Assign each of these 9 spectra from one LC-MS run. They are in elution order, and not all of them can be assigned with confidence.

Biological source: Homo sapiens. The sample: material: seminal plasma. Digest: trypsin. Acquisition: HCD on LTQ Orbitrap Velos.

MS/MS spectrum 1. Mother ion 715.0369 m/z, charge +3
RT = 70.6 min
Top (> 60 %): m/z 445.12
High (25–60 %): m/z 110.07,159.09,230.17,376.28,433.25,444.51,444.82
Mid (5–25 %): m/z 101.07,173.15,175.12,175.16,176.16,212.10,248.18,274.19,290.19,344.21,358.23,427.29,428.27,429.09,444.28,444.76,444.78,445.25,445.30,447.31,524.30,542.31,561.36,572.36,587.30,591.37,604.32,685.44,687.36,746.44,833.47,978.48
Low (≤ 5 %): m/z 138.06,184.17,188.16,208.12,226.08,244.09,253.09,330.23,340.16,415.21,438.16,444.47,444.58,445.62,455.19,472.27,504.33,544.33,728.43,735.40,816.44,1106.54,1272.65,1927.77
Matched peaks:
376.28,y1
447.31,y2
561.36,y3
746.44,y5
833.47,y6
428.27,b2
542.31,b3
544.33,y3-NH3
816.44,y6-NH3
524.30,b3-H2O
735.40,b5-H2O
978.48,b7-H2O
1106.54,b8-H2O
340.16,int(PNQ)
455.19,int(PNQD)
101.07,imm Q
159.09,imm W
230.17,tag ion
Interpretation: [+229.1629]-TPNPNQDQWSGQNAK[+229.1629]
P(correct): 99%
Competing matches: none
Residues the ladder does not order: T1-P2, P4-W9, G11-Q12

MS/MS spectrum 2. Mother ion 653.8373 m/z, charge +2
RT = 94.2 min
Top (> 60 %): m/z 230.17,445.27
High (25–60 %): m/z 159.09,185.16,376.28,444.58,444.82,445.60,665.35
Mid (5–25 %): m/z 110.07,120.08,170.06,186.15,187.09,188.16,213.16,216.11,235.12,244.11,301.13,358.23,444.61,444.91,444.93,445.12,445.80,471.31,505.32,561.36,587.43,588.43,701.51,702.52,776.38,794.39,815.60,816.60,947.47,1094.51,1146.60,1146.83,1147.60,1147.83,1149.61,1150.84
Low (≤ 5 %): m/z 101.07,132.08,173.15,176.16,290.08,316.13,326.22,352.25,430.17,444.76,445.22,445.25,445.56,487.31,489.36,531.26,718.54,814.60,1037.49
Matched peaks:
376.28,y1
505.32,y2
665.35,y3
794.39,y4
1037.49,y6
1094.51,y7
213.16,b2
487.31,y2-H2O
776.38,y4-H2O
185.16,a2
301.13,int(GGW)
430.17,int(GGWE)
159.09,imm W
230.17,tag ion
Interpretation: IVGGWEC[+57.0215]EK[+229.1629]
P(correct): 99%
Competing matches: none
Residues the ladder does not order: I1-V2, G4-W5

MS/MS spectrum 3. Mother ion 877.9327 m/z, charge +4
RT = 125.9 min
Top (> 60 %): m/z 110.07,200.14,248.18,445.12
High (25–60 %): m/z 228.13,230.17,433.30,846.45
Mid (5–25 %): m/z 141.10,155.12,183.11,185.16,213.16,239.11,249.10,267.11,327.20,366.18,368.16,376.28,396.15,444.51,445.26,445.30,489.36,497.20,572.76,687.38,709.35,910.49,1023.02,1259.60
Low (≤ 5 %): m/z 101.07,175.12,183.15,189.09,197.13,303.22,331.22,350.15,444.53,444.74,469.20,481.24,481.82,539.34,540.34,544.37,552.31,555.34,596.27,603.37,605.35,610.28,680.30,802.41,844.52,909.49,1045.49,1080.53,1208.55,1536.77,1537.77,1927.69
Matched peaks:
687.38,y6
802.41,y7
1045.49,y9
1208.55,y10
189.09,y2-H2O
596.27,y10-NH3++
539.34,b3-NH3
101.07,imm Q
110.07,imm H
230.17,tag ion
Interpretation: [+229.1629]-NIVITEHEVAQDDHLTQQYNEDRNPIST
P(correct): 60%
Competing matches: something unlisted, 40%

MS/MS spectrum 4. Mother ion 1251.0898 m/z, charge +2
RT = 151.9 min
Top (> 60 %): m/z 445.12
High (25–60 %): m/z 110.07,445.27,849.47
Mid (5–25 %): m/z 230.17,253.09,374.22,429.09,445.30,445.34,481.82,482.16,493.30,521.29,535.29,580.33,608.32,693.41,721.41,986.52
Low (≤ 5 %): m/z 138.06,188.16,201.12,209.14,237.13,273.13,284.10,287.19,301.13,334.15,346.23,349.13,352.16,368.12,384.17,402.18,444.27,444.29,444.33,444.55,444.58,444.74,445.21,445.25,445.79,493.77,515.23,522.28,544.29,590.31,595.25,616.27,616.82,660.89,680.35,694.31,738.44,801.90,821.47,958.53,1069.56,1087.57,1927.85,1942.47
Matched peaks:
287.19,b1
374.22,b2
521.29,b3
608.32,b4
721.41,b5
849.47,b6
986.52,b7
1087.57,b8
590.31,b4-H2O
1069.56,b8-H2O
616.82,b9-H2O++
346.23,a2
493.30,a3
580.33,a4
693.41,a5
821.47,a6
958.53,a7
352.16,int(HVD)
368.12,int(DHD)
384.17,int(HTY-H2O)
402.18,int(HTY)
482.16,int(NDHD)
515.23,int(YHVD)
110.07,imm H
230.17,tag ion
Interpretation: [+229.1629]-GSFSIQHTYHVDINDHDWT
P(correct): 80%
Competing matches: something unlisted, 20%

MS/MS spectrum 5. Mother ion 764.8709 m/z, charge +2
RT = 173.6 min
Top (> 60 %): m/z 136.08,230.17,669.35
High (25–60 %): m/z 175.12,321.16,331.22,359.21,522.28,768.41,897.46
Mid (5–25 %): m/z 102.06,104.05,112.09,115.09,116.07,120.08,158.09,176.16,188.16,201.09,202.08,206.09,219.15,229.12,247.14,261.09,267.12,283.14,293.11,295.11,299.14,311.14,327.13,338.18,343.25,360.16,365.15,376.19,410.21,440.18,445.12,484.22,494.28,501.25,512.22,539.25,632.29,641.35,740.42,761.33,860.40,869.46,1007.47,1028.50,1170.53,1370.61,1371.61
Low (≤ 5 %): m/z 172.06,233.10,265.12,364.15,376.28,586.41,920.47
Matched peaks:
175.12,y1
338.18,y2
501.25,y3
632.29,y4
761.33,y5
860.40,y6
1007.47,y7
1170.53,y8
359.21,b1
522.28,b2
669.35,b3
768.41,b4
897.46,b5
1028.50,b6
158.09,y1-NH3
321.16,y2-NH3
484.22,y3-NH3
331.22,a1
494.28,a2
641.35,a3
740.42,a4
869.46,a5
219.15,int(FV-CO)
229.12,int(VE)
233.10,int(EM-CO)
247.14,int(FV)
261.09,int(EM)
267.12,int(MY-CO)
283.14,int(YF-CO)
295.11,int(MY)
299.14,int(YY-CO)
311.14,int(YF)
327.13,int(YY)
360.16,int(VEM)
376.19,int(FVE)
410.21,int(YFV)
539.25,int(YFVE)
102.06,imm E
104.05,imm M
112.09,imm R-NH3
120.08,imm F
136.08,imm Y
230.17,tag ion
Interpretation: [+229.1629]-EYFVEMYYR
P(correct): 99%
Competing matches: none
Residues the ladder does not order: none

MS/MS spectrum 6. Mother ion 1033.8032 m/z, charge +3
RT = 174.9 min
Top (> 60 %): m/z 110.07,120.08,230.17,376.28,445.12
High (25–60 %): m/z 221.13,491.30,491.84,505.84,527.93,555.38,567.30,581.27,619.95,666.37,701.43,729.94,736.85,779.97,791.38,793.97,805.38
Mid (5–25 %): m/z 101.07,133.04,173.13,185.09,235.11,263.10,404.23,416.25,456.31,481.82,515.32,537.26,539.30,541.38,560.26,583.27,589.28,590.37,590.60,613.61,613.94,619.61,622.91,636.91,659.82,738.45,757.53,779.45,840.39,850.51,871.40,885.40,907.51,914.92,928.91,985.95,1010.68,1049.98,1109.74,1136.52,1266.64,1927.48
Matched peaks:
416.25,b1
515.32,b2
659.82,b8++
736.85,b10++
805.38,b11++
885.40,b12++
928.91,b13++
1049.98,b15++
110.07,imm H
120.08,imm F
133.04,imm C(cam)
230.17,tag ion
Interpretation: [+229.1629]-WVC[+57.0215]TERPC[+57.0215]PGHC[+57.0215]SLEGGSFVTTFDA
P(correct): 90%
Competing matches: none
Residues the ladder does not order: C3-C8, P9-G10, L14-E15, G16-A25

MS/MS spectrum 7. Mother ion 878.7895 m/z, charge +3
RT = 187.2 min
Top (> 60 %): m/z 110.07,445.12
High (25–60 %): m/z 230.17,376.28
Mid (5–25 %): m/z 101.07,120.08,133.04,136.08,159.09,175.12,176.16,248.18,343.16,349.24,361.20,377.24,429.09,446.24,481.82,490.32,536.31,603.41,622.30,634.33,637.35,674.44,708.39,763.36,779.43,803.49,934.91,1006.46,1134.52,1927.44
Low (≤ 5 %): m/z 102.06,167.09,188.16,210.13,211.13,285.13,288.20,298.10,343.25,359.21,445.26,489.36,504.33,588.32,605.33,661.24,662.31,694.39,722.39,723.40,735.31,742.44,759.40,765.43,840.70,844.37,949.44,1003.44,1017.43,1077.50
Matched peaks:
175.12,y1
1017.43,y8
377.24,b1
490.32,b2
603.41,b3
674.44,b4
803.49,b5
349.24,a1
101.07,imm Q
102.06,imm E
110.07,imm H
120.08,imm F
133.04,imm C(cam)
230.17,tag ion
Interpretation: [+229.1629]-FILAEQSTVINGITC[+57.0215]HC[+57.0215]INGR with an M+2 precursor
P(correct): 50%
Competing matches: [+229.1629]-FILAEQSTVIN[+0.9840]GITC[+57.0215]HC[+57.0215]INGR with an M+1 precursor, 15%; something unlisted, 35%
The 1 Da shift has two readings: isotope or deamidation.

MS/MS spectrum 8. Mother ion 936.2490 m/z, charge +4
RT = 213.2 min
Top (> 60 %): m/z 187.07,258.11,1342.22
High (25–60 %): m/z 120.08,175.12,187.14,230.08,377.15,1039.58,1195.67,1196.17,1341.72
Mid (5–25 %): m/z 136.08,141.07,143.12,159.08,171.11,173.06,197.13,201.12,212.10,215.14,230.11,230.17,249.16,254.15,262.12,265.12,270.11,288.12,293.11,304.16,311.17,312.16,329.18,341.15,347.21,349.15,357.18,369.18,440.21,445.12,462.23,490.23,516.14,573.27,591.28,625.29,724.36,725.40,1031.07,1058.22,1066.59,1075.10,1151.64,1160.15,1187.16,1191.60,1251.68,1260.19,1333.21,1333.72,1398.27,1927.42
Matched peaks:
175.12,y1
304.16,y2
462.23,y4
625.29,y5
724.36,y6
1191.60,y11
1039.58,y16++
1075.10,y17++
1160.15,y19++
1195.67,y20++
1260.19,y21++
1341.72,y22++
1398.27,y23++
187.07,b2
258.11,b3
357.18,b4
1031.07,y16-NH3++
1066.59,y17-NH3++
1151.64,y19-NH3++
1187.16,y20-NH3++
1251.68,y21-NH3++
1333.21,y22-NH3++
440.21,b5-H2O
159.08,a2
230.11,a3
329.18,a4
143.12,int(AV-CO)
171.11,int(AV)
173.06,int(DG)
187.14,int(TL-CO)
197.13,int(PV)
201.12,int(VT)
215.14,int(TL)
230.08,int(DGG)
262.12,int(GGF)
265.12,int(YE-CO)
270.11,int(GTE-H2O)
288.12,int(GTE)
293.11,int(YE)
377.15,int(DGGF)
120.08,imm F
136.08,imm Y
230.17,tag ion
1196.17,y20++ M+1
1333.72,y22-NH3++ M+1
1342.22,y22++ M+1
Interpretation: ADAVTLDGGFIYEAGLAPYK[+229.1629]LRPVAAEVYGTER
P(correct): 99%
Competing matches: none
Residues the ladder does not order: A1-D2, T5-F10, G15-L16, P18-R22, P23-E27, G30-T31

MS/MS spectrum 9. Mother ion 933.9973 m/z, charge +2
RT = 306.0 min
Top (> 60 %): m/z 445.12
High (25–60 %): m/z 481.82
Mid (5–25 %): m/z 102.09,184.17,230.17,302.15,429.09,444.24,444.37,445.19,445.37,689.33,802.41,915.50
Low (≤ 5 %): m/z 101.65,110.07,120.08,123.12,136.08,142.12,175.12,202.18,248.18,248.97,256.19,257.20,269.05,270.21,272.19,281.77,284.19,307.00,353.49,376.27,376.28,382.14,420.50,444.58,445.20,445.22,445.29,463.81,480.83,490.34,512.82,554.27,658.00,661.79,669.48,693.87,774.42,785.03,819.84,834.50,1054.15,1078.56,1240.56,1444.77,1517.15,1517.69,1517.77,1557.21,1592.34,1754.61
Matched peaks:
302.15,y2
689.33,b4
802.41,b5
915.50,b6
1078.56,b7
774.42,a5
120.08,imm F
136.08,imm Y
230.17,tag ion
Interpretation: [+229.1629]-SEENILYLLFNPW
P(correct): 45%
Competing matches: something unlisted, 55%